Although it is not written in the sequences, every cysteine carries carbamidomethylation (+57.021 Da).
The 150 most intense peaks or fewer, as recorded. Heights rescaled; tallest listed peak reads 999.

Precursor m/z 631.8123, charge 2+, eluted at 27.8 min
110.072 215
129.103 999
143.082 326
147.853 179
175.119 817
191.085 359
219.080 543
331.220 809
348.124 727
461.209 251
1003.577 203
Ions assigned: 175.119 is y1 | 331.220 is y2 | 219.080 is b2 | 348.124 is b3 | 461.209 is b4 | 191.085 is a2
Best match: SMELLNEDRR, 99%
PTMs: none | Formula: C50H87N17O19S | Monoisotopic mass: 1261.6085 Da | Precursor error: +1.2 ppm | Bond coverage: 5 of 9 | Order not fixed by the main ion series: S1-M2, L5-D8

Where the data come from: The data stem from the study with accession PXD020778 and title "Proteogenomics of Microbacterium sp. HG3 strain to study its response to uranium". Sample origin: Microbacterium sp. Recorded for this sample: strain: HG3. Digested with trypsin. Spectra were acquired on Q Exactive HF.